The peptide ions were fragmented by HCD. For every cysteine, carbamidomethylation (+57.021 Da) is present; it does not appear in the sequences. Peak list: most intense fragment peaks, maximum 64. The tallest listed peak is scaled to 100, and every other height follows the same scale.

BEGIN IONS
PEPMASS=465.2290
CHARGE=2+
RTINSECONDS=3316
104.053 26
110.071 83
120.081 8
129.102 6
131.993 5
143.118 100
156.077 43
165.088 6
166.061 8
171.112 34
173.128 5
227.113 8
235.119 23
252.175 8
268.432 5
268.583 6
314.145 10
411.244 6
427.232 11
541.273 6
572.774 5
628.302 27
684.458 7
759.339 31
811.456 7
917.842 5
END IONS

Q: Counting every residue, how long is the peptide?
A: Length: 9 residues.

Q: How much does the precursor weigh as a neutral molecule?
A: 928.443 Da = 2 × (m/z − 1.00728).

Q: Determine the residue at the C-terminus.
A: H (histidine).

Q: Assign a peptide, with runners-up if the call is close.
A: AVMSNLSAH
Est. probability: 99%

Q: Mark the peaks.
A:
104.053 imm. M
110.071 imm. H
143.118 a2
156.077 y1
171.112 b2
227.113 y2
314.145 y3
427.232 y4
541.273 y5
628.302 y6
759.339 y7

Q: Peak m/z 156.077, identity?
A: m/z 156.077, ion y1, the last residue (H), charge 1+.